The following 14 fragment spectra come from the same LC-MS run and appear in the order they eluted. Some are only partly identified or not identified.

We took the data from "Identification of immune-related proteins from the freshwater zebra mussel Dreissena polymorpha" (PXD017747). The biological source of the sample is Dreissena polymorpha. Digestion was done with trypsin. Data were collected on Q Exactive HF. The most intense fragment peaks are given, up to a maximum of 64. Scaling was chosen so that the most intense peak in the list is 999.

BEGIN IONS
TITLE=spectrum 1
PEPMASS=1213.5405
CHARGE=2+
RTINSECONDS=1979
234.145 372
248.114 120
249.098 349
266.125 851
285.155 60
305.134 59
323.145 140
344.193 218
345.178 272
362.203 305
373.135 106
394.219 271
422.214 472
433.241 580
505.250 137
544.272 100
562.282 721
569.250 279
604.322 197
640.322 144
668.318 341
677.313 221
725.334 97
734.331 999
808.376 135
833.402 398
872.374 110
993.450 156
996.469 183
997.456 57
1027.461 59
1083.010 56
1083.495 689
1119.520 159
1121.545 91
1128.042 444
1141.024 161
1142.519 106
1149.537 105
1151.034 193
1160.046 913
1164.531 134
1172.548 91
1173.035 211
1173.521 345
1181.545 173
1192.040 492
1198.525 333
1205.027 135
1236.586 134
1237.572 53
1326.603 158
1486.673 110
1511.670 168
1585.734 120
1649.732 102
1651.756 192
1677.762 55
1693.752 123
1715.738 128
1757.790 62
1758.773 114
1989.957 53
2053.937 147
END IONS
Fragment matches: y(2) at 234.15; b(2)-18 at 248.11; b(2)-17 at 249.10; b(2) at 266.13; QGV internal at 285.16; b(3)-18 at 305.13; b(3) at 323.15; y(3)-18 at 344.19; y(3)-17 at 345.18; y(3) at 362.20; GDEA internal at 373.14; a(4) at 394.22; b(4) at 422.21; y(4) at 433.24; b(5)-64 at 505.25; y(5)-18 at 544.27; y(5) at 562.28; b(5) at 569.25; b(6)-64 at 604.32; a(6) at 640.32; b(6) at 668.32; y(6) at 677.31; b(7) at 725.33; y(7) at 734.33; y(8) at 833.40; y(18)-18^2 at 993.45; y(9) at 996.47; y(16) at 1757.79
Best hit: HQGVM[Oxidation]VGMGLKDC[Carbamidomethyl]YVGDEAQSK at M+1
Estimated probability: 90%
Neutral mass: 2425.066 Da (M+1 peak)

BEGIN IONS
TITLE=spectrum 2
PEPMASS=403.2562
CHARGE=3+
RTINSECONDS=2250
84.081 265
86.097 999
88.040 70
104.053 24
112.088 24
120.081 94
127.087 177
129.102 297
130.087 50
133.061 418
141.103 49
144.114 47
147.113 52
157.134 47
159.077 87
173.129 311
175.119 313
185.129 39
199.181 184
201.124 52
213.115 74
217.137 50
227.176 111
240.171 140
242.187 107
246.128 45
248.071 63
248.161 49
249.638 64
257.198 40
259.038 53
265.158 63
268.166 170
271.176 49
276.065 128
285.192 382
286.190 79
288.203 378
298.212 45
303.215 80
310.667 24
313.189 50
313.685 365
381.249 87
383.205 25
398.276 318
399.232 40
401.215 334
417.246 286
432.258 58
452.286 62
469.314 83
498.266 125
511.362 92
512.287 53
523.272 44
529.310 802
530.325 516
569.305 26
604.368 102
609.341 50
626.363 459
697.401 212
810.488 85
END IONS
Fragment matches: imm. K-17 at 84.08; imm. L/I at 86.10; imm. R-17 at 112.09; y(1)-18 at 129.10; y(1)-17 at 130.09; y(1) at 147.11; IA-28 internal at 157.13; IA internal at 185.13; II-28 internal at 199.18; II internal at 227.18; a(2) at 257.20; y(4)^2 at 265.16; b(2)-17 at 268.17; b(2) at 285.19; y(2)-17 at 286.19; IIA internal at 298.21; y(2) at 303.22; y(5)^2 at 313.69; b(3)-17 at 381.25; PER internal at 383.21; b(3) at 398.28; y(3) at 432.26; K[Carbamyl]IIA internal at 469.31; b(4) at 511.36; y(4)-17 at 512.29; y(4) at 529.31; y(5)-17 at 609.34; y(5) at 626.36; y(6) at 697.40; y(7) at 810.49
Best hit: IK[Carbamyl]IIAPPERK
Estimated probability: 75%
Competing matches: [Carbamyl]-IKIIAPPERK, probability 10%
Positional isomers that this scan does not fully resolve.
Neutral mass: 1206.747 Da

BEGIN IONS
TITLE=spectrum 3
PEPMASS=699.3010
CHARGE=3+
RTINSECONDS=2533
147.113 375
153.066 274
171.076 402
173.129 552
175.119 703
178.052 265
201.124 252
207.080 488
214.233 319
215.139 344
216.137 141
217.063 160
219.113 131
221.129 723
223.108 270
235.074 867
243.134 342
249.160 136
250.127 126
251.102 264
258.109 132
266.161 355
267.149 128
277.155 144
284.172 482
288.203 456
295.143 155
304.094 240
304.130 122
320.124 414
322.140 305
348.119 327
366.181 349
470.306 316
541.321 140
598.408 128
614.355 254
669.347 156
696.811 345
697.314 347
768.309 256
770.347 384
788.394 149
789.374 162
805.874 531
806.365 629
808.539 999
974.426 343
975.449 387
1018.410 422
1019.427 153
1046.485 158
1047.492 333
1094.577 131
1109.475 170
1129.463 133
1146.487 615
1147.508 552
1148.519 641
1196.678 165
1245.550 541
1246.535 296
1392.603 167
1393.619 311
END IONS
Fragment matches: y(1) at 147.11; b(2)-64 at 171.08; a(2) at 207.08; b(2)-18 at 217.06; b(2) at 235.07; b(3)-64 at 258.11; y(2)-18 at 266.16; y(2)-17 at 267.15; y(2) at 284.17; b(3)-18 at 304.09; SYA-18 internal at 304.13; SYA internal at 322.14; AFF internal at 366.18; y(10)^2 at 696.81; y(10)^2 iso1 at 697.31; b(12)-18^2 at 768.31; y(11)^2 at 770.35; y(12)^2 at 805.87; y(15)^2 at 974.43; y(7) at 1018.41; y(8)-17 at 1129.46; y(8) at 1146.49; y(9) at 1245.55; y(10) at 1392.60
Best hit: M[Oxidation]SSYAFFVQC[Carbamidomethyl]C[Carbamidomethyl]REEHK at M+1
Estimated probability: 99%
Neutral mass: 2094.881 Da (M+1 peak)

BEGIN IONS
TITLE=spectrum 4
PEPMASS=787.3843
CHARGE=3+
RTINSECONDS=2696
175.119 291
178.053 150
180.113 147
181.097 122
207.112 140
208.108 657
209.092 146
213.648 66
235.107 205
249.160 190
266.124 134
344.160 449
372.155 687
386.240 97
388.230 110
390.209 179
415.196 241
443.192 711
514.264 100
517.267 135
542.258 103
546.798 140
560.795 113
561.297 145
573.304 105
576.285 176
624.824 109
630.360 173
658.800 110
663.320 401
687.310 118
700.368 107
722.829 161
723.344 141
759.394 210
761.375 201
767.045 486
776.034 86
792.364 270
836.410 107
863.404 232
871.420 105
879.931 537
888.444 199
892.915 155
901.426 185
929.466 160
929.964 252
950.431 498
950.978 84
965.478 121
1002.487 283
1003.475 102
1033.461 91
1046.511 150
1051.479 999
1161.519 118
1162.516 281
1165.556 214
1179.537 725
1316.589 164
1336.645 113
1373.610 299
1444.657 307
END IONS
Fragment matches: none made
Best hit: no reliable match
Neutral mass: 2359.131 Da

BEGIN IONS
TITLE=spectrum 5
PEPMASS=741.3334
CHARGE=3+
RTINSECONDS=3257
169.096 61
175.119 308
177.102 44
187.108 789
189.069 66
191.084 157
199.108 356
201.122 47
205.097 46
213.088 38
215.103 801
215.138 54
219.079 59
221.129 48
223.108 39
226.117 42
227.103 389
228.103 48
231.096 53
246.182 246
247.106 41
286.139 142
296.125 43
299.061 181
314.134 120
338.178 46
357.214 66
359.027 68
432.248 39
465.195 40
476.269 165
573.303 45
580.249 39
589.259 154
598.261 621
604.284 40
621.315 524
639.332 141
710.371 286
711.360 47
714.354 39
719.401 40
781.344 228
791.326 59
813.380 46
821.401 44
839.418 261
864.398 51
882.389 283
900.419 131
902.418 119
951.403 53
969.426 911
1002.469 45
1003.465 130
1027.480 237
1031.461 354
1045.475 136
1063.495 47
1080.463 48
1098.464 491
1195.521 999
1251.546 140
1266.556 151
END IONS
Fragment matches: a(2) at 191.08; b(2) at 219.08; y(2) at 246.18; y(3)-18 at 357.21; y(4) at 476.27; y(5) at 639.33; y(6) at 710.37; y(7)-18 at 821.40; y(7) at 839.42; b(9) at 902.42; a(10) at 1003.47; y(9) at 1027.48; b(10) at 1031.46; y(19)^2 at 1045.48; b(12) at 1251.55
Best hit: MSGNGRELGEYGMEAYTEVK at M+1
Estimated probability: 99%
Neutral mass: 2220.978 Da (M+1 peak)

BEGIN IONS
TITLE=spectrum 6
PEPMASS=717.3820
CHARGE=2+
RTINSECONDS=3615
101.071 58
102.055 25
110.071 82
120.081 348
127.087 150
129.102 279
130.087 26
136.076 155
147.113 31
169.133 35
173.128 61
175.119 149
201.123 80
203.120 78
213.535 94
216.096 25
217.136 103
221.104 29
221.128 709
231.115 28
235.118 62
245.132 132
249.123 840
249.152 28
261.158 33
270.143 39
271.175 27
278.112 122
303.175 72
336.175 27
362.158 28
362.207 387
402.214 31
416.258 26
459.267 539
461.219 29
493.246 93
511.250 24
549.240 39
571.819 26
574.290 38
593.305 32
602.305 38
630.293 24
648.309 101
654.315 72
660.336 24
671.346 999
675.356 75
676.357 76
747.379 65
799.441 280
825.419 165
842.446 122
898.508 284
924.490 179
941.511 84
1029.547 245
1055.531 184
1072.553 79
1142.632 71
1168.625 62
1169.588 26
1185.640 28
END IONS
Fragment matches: imm. Q at 101.07; imm. F at 120.08; y(1) at 175.12; IM-28 internal at 217.14; a(2) at 221.13; b(2)-18 at 231.12; IM internal at 245.13; b(2) at 249.12; FI internal at 261.16; VK[Carbamyl] internal at 271.18; y(2) at 303.18; y(6)^2 at 336.18; b(3) at 362.21; MVK[Carbamyl] internal at 402.21; y(4) at 459.27; b(4) at 493.25; y(5) at 574.29; y(6)-17 at 654.32; y(6) at 671.35; y(7)-17 at 825.42; y(7) at 842.45; y(8)-17 at 924.49; y(8) at 941.51; y(9)-17 at 1055.53; y(9) at 1072.55; y(10) at 1185.64
Best hit: TFIMVK[Carbamyl]PDGVQR
Estimated probability: 90%
Neutral mass: 1432.749 Da

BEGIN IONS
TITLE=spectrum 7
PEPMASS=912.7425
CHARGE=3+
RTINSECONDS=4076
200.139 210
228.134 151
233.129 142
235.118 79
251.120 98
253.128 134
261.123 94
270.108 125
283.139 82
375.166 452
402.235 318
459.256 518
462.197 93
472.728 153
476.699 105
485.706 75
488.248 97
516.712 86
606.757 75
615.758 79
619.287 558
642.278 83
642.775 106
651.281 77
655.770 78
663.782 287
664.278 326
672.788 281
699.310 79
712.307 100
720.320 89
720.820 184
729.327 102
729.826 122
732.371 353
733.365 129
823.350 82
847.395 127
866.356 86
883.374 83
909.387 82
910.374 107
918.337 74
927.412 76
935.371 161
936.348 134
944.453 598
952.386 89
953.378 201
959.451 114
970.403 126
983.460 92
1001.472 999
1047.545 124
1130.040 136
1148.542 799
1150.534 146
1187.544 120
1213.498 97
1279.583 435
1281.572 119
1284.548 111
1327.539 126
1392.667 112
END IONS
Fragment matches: NI-28 internal at 200.14; NI internal at 228.13; PY-28 internal at 233.13; PY internal at 261.12; GPD internal at 270.11; b(2)-17 at 283.14; PYN internal at 375.17; y(4) at 402.24; y(5) at 459.26; SPYN internal at 462.20; y(9)^2 at 472.73; b(8)-18^2 at 476.70; b(8)^2 at 485.71; PYNI internal at 488.25; b(10)-18^2 at 606.76; y(6) at 619.29; b(11)-18^2 at 663.78; b(11)-17^2 at 664.28; b(11)^2 at 672.79; b(12)-18^2 at 720.32; b(12)-17^2 at 720.82; b(12)^2 at 729.33; b(12)^2 iso1 at 729.83; y(7) at 732.37; y(8) at 847.40; b(7) at 883.37; y(9) at 944.45; b(8)-18 at 952.39; b(8)-17 at 953.38; b(8) at 970.40; y(10)-18 at 983.46; y(10) at 1001.47; y(11) at 1148.54; b(10)-17 at 1213.50; y(12) at 1279.58; b(11)-17 at 1327.54; y(13) at 1392.67
Best hit: QK[Carbamyl]EMHGESPYNIMFGPDIC[Carbamidomethyl]GPGTK
Estimated probability: 90%
Neutral mass: 2735.206 Da

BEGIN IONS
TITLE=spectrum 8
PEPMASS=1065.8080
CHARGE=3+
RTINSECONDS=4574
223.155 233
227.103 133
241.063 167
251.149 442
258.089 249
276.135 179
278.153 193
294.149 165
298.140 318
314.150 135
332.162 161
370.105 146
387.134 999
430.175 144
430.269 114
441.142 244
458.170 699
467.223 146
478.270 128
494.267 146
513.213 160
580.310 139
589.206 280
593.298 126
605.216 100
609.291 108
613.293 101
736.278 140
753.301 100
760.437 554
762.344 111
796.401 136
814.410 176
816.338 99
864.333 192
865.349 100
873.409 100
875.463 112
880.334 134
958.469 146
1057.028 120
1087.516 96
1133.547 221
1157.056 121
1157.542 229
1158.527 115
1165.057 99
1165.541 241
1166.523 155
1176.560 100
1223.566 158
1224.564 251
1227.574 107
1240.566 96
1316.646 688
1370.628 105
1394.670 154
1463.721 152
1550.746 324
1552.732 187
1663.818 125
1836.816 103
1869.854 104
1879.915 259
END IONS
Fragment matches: b(2) at 258.09; y(2)-18 at 276.14; y(2) at 294.15; b(3) at 387.13; y(4)-64 at 430.27; y(4) at 494.27; b(5) at 605.22; b(7) at 880.33; y(21)^2 at 1158.53
Best hit: C[Carbamidomethyl]PESMFQPSFLGMESAGIHETTYTSIM[Oxidation]K
Estimated probability: 20%
Competing matches: C[Carbamidomethyl]PESMFQPSFLGM[Oxidation]ESAGIHETTYTSIMK, probability 20%; anything else, probability 60%
Positional isomers that this scan does not fully resolve.
Neutral mass: 3194.402 Da

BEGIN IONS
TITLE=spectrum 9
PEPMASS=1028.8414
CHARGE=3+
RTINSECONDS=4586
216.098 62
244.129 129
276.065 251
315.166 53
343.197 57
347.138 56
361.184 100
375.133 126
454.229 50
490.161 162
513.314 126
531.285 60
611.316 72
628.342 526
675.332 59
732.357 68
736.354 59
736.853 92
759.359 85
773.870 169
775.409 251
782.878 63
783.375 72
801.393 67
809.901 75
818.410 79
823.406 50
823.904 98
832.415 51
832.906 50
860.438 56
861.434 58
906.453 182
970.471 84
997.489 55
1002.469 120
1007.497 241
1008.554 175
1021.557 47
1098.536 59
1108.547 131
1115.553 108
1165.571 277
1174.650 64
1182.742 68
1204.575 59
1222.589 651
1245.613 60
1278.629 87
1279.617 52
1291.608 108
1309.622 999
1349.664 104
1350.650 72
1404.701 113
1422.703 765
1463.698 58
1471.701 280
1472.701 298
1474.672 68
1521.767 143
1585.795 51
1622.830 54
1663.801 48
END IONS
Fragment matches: b(2) at 276.07; ISGG internal at 315.17; a(3) at 347.14; y(3) at 361.18; b(3) at 375.13; PGIAD internal at 454.23; b(4) at 490.16; DIRK internal at 513.31; y(5) at 531.29; y(6)-17 at 611.32; y(6) at 628.34; b(11)^2 at 675.33; b(12)^2 at 732.36; b(6) at 759.36; y(7) at 775.41; y(8) at 906.45; b(8) at 1002.47; y(9) at 1007.50; b(9)-17 at 1098.54; b(9) at 1115.55; b(10) at 1278.63; b(11) at 1349.66; b(12) at 1463.70
Best hit: C[Carbamidomethyl]DVDIRKDLYANIVISGGSTMFPGIADR at M+1
Estimated probability: 85%
Competing matches: C[Carbamidomethyl]DVDIRKDLYAN[Deamidated]IVISGGSTMFPGIADR, probability 5%
The 1 Da shift has two readings: isotope or deamidation.
Neutral mass: 3083.502 Da (M+1 peak)

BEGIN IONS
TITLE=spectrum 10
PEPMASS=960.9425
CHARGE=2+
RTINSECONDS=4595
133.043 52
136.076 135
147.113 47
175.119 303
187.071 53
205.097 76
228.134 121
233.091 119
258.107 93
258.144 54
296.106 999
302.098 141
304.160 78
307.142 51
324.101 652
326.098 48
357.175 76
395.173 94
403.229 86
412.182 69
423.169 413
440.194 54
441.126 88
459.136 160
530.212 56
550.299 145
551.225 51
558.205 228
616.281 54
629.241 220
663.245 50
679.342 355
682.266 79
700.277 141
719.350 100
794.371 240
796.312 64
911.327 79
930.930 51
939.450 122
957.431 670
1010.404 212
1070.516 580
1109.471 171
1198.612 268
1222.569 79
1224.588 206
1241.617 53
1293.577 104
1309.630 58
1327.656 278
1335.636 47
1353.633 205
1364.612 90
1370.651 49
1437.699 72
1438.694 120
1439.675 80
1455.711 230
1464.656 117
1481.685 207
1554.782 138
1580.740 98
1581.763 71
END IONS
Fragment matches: a(1) at 133.04; imm. Y at 136.08; y(1) at 175.12; VQ internal at 228.13; QE internal at 258.11; a(2) at 296.11; y(2) at 304.16; b(2) at 324.10; VQE internal at 357.18; a(3) at 395.17; y(3) at 403.23; b(3) at 423.17; y(4) at 550.30; b(4) at 551.23; b(5)-17 at 663.25; y(5) at 679.34; y(6) at 794.37; y(7) at 957.43; y(8) at 1070.52; y(9)-17 at 1224.59; y(9) at 1241.62; y(10)-17 at 1353.63; y(10) at 1370.65; y(11)-17 at 1481.69
Best hit: C[Carbamidomethyl]YVQEK[Carbamyl]IYDEFVER
Estimated probability: 90%
Neutral mass: 1919.870 Da

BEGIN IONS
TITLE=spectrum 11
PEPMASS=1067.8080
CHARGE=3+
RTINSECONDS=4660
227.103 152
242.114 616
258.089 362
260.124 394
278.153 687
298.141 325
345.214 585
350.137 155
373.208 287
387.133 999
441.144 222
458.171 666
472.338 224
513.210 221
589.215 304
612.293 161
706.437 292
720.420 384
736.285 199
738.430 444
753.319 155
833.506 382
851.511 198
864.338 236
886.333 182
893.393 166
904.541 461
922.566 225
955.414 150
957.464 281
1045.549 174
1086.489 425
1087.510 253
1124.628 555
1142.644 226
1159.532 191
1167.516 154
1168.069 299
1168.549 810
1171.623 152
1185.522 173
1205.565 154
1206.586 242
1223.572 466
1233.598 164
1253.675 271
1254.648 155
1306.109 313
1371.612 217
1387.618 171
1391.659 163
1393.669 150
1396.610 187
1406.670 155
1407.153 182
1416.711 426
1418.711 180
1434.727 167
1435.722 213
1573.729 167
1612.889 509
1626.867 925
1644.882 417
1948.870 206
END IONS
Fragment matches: b(2) at 258.09; y(2) at 278.15; PEA internal at 298.14; b(3) at 387.13; b(4) at 458.17; b(5) at 589.22; b(6) at 736.29; b(7) at 864.34; y(21)-18^2 at 1159.53; y(21)^2 at 1168.55; y(22)-18^2 at 1223.57; y(23)^2 at 1306.11; y(24)^2 at 1371.61; b(25)-17^2 at 1396.61; y(25)^2 at 1407.15; y(12) at 1416.71
Best hit: C[Carbamidomethyl]PEAMFQPSFLGMESAGIHETTYHSIMK at M+2
Estimated probability: 90%
Neutral mass: 3200.402 Da (M+2 peak)

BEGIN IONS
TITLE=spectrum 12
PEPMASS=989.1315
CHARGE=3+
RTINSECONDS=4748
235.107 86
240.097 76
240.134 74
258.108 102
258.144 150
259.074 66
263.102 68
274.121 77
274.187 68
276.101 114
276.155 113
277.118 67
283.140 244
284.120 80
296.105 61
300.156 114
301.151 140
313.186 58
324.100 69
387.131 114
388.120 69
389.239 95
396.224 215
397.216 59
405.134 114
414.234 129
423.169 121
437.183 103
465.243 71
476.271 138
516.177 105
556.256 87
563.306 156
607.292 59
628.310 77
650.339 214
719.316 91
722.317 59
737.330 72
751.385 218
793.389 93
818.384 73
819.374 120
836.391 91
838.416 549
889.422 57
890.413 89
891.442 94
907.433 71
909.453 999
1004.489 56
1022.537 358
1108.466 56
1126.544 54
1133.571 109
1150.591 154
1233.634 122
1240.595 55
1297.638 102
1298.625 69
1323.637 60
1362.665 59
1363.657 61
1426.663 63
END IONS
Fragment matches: DF-28 internal at 235.11; EQ-18 internal at 240.10; EQ internal at 258.11; y(2)-18 at 258.14; DF internal at 263.10; LC[Carbamidomethyl] internal at 274.12; M[Oxidation]Q internal at 276.10; y(2) at 276.16; FE internal at 277.12; b(2)-18 at 283.14; C[Carbamidomethyl]Y-28 internal at 296.11; ALD internal at 300.16; b(2) at 301.15; QIA internal at 313.19; C[Carbamidomethyl]Y internal at 324.10; y(3) at 389.24; b(3)-18 at 396.22; b(3) at 414.23; C[Carbamidomethyl]YV internal at 423.17; LC[Carbamidomethyl]Y internal at 437.18; y(4) at 476.27; b(4)-18 at 556.26; y(5) at 563.31; y(6) at 650.34; b(5)-18 at 719.32; b(5) at 737.33; y(7) at 751.39; b(6)-18 at 818.38; b(6)-17 at 819.37; b(6) at 836.39; y(8) at 838.42; b(7)-18 at 889.42; b(7)-17 at 890.41; y(9)-18 at 891.44; b(7) at 907.43; y(9) at 909.45; y(10) at 1022.54; y(11)-17 at 1133.57; y(11) at 1150.59; y(12)-64 at 1233.63; y(12) at 1297.64; y(13) at 1426.66
Best hit: EK[Carbamyl]LC[Carbamidomethyl]YVALDFEQEM[Oxidation]QIASTSSSLEK
Estimated probability: 90%
Neutral mass: 2964.373 Da

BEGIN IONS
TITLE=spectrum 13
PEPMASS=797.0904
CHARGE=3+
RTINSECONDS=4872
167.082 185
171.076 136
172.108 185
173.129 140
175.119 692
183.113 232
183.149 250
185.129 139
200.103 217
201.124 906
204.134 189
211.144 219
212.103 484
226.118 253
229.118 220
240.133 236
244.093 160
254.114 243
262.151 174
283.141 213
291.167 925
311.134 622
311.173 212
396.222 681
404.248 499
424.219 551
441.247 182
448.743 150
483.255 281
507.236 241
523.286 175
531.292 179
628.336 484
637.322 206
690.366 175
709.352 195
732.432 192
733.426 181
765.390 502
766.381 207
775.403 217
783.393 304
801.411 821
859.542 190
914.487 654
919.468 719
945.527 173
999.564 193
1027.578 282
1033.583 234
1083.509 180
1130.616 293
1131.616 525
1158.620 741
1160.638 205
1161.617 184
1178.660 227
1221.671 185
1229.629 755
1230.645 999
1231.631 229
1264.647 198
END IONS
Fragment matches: y(1) at 175.12; PNV internal at 311.17; b(8)-18^2 at 448.74; b(4)-17 at 483.26; y(5) at 507.24; b(11)^2 at 628.34; b(7)-18 at 783.39; b(7) at 801.41; b(8) at 914.49; y(9) at 919.47; b(9) at 1027.58; b(10) at 1158.62; y(12) at 1229.63
Best hit: RLTESVDLLMPNVGEIIGGSMR at M+2
Estimated probability: 90%
Neutral mass: 2388.249 Da (M+2 peak)

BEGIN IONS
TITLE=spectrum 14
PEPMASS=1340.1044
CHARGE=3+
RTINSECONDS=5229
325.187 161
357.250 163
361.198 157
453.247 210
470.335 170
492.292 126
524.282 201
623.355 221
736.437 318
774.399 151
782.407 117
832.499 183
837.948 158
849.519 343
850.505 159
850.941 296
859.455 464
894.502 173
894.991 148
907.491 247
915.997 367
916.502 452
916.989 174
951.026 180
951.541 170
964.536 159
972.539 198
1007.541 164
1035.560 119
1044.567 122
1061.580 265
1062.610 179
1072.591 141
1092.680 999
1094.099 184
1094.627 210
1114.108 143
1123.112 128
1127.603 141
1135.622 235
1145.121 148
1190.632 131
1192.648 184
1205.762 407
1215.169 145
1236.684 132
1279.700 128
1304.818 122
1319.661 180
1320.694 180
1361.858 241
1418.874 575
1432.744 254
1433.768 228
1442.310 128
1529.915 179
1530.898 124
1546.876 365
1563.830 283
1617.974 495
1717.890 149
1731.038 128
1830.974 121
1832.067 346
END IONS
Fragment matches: LPN internal at 325.19; y(3) at 357.25; b(3)-18 at 361.20; PNIQ internal at 453.25; y(4) at 470.34; b(4) at 492.29; PNIQA internal at 524.28; PNIQAV internal at 623.36; b(14)-17^2 at 850.94; b(14)^2 at 859.46; b(15)-17^2 at 907.49; b(15)^2 at 916.00; b(15)^2 iso1 at 916.50; b(16)^2 at 972.54; b(17)-17^2 at 1007.54; b(18)-18^2 at 1035.56; b(18)^2 at 1044.57; b(9) at 1061.58; y(10) at 1092.68; b(19)^2 at 1094.10; b(20)-18^2 at 1135.62; b(10) at 1190.63; b(21)-17^2 at 1192.65; y(11) at 1205.76; b(22)^2 at 1236.68; y(12) at 1304.82; b(11) at 1319.66; b(24)-17^2 at 1320.69; y(13) at 1361.86; y(14) at 1418.87; b(12) at 1432.74; y(15)-17 at 1529.92; y(16) at 1617.97; b(14) at 1717.89; y(17) at 1731.04; b(15) at 1830.97
Best hit: HLQLAIRNDEELNK[Carbamyl]LLSGVTIAQGGVLPNIQAVLLPK
Estimated probability: 85%
Competing matches: anything else, probability 15%
Neutral mass: 4017.291 Da